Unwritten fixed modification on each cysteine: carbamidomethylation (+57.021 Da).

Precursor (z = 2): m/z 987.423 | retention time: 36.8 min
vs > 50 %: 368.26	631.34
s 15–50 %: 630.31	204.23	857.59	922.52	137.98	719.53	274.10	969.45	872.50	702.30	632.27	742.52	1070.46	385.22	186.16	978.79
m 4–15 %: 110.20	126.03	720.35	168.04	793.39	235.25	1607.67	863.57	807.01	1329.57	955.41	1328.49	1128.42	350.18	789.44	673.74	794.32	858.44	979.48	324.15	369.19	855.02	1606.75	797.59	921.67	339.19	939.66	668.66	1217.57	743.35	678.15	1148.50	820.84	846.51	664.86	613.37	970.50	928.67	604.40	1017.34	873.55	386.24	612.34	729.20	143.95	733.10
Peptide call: VMHPETMNTSGHDFEEL - high
PTMs: none
Calculated monoisotopic mass: 1972.8295 Da
Intensity explained: 32%
Bonds covered: 7 of 16
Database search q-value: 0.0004
Protein match: Neuroserpin (SERPINI1, Q99574)
Neutral mass: 1972.831 Da
Order taken from the database: V1-M2, P4-M7, N8-S10, H12-D13, F14-E15, E16-L17
Fragment matches:
789.44: y6
846.51: y7 +G
1148.50: y10 +NTS
1606.75: y14
872.50: y15^2 +H
368.26: b3 +VMH
1128.42: b10
719.53: b13^2 +GHD
857.59: b15^2 +FE
631.34: y11-H2O^2
350.18: b3-H2O
110.20: imm H
369.19: b3 M+1

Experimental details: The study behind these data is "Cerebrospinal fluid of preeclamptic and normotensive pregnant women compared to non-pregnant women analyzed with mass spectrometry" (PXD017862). Sampled organism(s): Homo sapiens. Conditions of this sample: material: cerebrospinal fluid; clinical group: preeclampsia. Cleaved with trypsin. Spectra were acquired on Orbitrap Fusion Lumos. Low-resolution MS/MS; allow 0.5 m/z on fragment masses.